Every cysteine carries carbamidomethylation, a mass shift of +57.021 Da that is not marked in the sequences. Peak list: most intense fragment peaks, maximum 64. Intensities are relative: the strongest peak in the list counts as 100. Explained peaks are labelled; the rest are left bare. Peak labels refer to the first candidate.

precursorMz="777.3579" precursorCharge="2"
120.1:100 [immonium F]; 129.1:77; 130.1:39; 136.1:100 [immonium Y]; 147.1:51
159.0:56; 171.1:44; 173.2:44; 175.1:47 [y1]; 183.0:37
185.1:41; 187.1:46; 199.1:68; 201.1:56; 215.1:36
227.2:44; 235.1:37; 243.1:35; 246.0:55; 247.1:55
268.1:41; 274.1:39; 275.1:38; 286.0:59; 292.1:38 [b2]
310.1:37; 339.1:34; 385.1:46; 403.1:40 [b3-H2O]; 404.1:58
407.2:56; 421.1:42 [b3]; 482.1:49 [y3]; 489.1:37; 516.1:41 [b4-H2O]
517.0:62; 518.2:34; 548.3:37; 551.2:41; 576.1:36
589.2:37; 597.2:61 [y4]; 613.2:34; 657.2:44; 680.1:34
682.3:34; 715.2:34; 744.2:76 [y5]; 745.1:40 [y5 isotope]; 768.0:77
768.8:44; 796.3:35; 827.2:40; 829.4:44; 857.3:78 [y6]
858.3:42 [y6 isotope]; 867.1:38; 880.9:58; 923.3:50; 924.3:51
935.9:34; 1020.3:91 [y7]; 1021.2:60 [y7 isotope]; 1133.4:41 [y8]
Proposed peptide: QYEIYLFDFCR
Probability correct: 0.99
Elemental formula: C73H100N16O20S
Theoretical neutral mass: 1552.7021 Da
Precursor error: -0.5 ppm
Matched intensity: 30%
Observed mass: 1552.701 Da
Stretches of unproven order: Q1-Y2, F9-C10

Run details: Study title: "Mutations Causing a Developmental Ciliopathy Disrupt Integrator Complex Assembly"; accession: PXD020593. Species in the dataset: Drosophila melanogaster and Homo sapiens. Experimental condition: strain: S2. Protein digestion was performed with trypsin. MS used: Orbitrap Fusion. Low-resolution MS/MS; allow 0.5 m/z on fragment masses.